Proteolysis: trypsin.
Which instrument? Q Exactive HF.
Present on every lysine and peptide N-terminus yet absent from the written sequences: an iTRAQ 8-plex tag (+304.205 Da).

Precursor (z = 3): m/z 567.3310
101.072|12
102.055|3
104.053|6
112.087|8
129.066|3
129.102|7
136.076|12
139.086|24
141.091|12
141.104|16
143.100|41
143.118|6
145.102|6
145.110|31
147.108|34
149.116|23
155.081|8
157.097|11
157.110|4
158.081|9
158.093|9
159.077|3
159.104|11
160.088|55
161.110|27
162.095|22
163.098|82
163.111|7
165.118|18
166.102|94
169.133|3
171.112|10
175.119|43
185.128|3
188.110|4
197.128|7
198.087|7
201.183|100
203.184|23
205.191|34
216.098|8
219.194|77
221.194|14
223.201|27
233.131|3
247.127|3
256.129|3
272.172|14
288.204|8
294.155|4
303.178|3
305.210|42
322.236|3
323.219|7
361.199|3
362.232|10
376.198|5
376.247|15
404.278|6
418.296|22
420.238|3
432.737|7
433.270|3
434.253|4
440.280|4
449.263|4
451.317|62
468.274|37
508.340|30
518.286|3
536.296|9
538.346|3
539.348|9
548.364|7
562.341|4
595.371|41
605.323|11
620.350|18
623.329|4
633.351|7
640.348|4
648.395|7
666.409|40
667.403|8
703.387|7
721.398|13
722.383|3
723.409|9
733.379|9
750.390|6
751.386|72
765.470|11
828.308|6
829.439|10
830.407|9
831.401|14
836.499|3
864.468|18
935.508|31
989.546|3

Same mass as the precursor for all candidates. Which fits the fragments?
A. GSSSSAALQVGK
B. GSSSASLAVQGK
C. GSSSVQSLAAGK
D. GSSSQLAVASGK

GSSSQLAVASGK, candidate D.

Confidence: confident, 99%
Fragment annotation: 101.072 imm. Q | 198.087 int. ASG-H2O | 216.098 int. ASG | 305.210 tag ion | 362.232 b1 | 449.263 b2 | 451.317 y1 | 508.340 y2 | 518.286 b3-H2O | 536.296 b3 | 595.371 y3 | 605.323 b4-H2O | 623.329 b4 | 648.395 y4-H2O | 666.409 y4 | 733.379 b5-H2O | 751.386 b5 | 765.470 y5 | 836.499 y6 | 864.468 b6 | 935.508 b7